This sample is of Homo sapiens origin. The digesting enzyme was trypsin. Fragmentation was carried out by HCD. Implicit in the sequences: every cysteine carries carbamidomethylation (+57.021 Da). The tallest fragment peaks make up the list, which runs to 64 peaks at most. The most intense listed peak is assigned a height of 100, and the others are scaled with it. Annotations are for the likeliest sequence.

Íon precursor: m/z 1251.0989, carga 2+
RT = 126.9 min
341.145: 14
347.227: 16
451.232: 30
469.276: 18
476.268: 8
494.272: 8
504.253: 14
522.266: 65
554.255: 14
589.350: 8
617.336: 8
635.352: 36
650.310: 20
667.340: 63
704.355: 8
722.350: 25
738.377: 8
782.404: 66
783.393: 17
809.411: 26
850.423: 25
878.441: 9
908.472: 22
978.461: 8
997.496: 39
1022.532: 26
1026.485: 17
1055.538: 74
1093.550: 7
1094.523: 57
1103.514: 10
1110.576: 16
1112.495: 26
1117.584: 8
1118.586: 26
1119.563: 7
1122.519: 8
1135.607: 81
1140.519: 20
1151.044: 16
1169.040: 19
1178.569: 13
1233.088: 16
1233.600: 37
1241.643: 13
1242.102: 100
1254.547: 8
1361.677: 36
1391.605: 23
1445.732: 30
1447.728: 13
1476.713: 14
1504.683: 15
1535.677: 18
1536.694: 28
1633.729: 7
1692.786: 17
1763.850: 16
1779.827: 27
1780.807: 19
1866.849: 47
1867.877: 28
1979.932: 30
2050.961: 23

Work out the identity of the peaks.
347.23 → y3 +SLK
476.27 → y4 +E
589.35 → y5 +L
850.42 → y7 +CT
997.50 → y8 +F
1110.58 → y9 +I
1361.68 → y12 +GGH
1476.71 → y13 +D
1692.79 → y15 +SE
1779.83 → y16 +S
1866.85 → y17 +S
1979.93 → y18 +L
2050.96 → y19 +A
1094.52 → y20²⁺ +H
1151.04 → y21²⁺ +I
451.23 → b4
522.27 → b5 +A
635.35 → b6 +L
809.41 → b8 +SS
1140.52 → b11 +SED
1254.55 → b13 +GG
1391.61 → b14 +H
1504.68 → b15 +I
1093.55 → y9-NH3
504.25 → b5-H2O
617.34 → b6-H2O
704.36 → b7-H2O
878.44 → b9-H2O
1122.52 → b11-H2O
1633.73 → b16-H2O
1112.50 → b21-H2O²⁺
1169.04 → b22-H2O²⁺
494.27 → a5
1242.10 → prec-H2O²⁺

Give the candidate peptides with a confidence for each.
EAIHALSSSEDGGHIFCTLESLK
Match probability: 0.99

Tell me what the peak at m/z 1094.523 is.
At m/z 1094.523 the ion is y20²⁺, which denotes the last 20 residues (HALSSSEDGGHIFCTLESLK), charge 2+.

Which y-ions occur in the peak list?
y3, y4, y5, y7, y8, y9, y12, y13, y15, y16, y17, y18, y19, y20 and y21.

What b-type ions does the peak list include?
b4, b5, b6, b8, b11, b13, b14 and b15.

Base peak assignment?
Peak m/z 1242.102 -> prec-H2O²⁺: the whole peptide after loss of water.